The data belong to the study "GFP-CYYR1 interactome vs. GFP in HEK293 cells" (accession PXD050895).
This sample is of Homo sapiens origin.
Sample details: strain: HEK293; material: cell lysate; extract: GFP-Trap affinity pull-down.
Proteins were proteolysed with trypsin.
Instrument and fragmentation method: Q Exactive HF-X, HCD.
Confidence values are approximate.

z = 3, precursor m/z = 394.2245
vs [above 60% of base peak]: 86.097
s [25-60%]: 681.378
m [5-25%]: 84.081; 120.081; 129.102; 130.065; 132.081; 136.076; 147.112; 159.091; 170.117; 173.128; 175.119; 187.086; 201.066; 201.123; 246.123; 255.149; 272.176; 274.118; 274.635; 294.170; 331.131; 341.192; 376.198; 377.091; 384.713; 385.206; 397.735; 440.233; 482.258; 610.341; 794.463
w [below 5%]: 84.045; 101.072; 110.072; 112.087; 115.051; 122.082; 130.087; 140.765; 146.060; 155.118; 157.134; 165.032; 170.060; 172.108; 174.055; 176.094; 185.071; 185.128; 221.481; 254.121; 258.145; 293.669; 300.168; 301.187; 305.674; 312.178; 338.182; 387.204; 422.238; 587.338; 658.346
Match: LSWLAGLQHR [0.99]
Formula: C54H85N17O13
Precursor mass error: +0.3 ppm
Intensity explained: 61%
Bond coverage: 7 of 9
Source protein: GH3 domain-containing protein (GHDC, Q8N2G8)
Neutral mass: 1179.652 Da
Order taken from the database: L1-S2, G6-L7
Annotated peaks:
| m/z | ion |
|---|---|
| 84.045 | immonium Q-NH3 |
| 86.097 | immonium L/I |
| 101.072 | immonium Q |
| 110.072 | immonium H |
| 112.087 | immonium R-NH3 |
| 157.134 | internal LA-CO |
| 159.091 | immonium W |
| 173.128 | a2 |
| 175.119 | y1 |
| 185.128 | internal LA |
| 201.123 | b2 |
| 246.123 | internal SW-CO |
| 272.176 | internal WL-CO |
| 274.118 | internal SW |
| 294.170 | y2-H2O |
| 300.168 | internal WL |
| 305.674 | y5++ |
| 312.178 | y2 |
| 341.192 | y6++ |
| 387.204 | b3 |
| 397.735 | y7++ |
| 440.233 | y3 |
| 482.258 | y8-NH3++ |
| 610.341 | y5 |
| 681.378 | y6 |
| 794.463 | y7 |